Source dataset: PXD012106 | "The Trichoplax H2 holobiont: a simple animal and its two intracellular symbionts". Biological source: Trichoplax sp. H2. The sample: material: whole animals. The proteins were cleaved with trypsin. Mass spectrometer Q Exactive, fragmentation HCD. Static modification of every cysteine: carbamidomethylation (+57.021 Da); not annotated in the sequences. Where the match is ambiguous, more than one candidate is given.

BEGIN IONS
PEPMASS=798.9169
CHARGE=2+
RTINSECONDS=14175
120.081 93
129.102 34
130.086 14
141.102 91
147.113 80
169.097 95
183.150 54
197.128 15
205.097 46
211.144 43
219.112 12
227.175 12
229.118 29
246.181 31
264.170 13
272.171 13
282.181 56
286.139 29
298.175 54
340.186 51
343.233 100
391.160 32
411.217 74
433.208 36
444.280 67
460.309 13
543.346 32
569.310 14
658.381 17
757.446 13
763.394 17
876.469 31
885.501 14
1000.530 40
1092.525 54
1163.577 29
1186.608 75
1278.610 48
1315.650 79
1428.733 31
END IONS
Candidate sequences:
- APIEWDQVDVTPVK | 0.99
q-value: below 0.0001; Protein match: Isocitrate dehydrogenase [NAD] subunit, mitochondrial (TRIADDRAFT_54615, B3RSJ1); Location: 76-89; Residues the ladder does not order: none
Fragment assignments: 129.102 [y_1-H2O], 130.086 [y_1-NH3], 141.102 [a_2], 147.113 [y_1], 169.097 [b_2], 183.150 [internal PI-CO], 197.128 [internal PV], 211.144 [internal PI], 246.181 [y_2], 264.170 [b_3-H2O], 282.181 [b_3], 298.175 [internal VTP], 340.186 [internal PIE], 343.233 [y_3], 444.280 [y_4], 543.346 [y_5], 658.381 [y_6], 757.446 [y_7], 763.394 [y_13(2+)], 885.501 [y_8], 1000.530 [y_9], 1186.608 [y_10], 1315.650 [y_11], 1428.733 [y_12]
Likely also present: FGIDASESDVDTIVK [z=2] - 205.097 [b_2], 433.208 [b_4], 460.309 [y_4], 876.469 [y_8], 1163.577 [y_11], 1278.610 [y_12]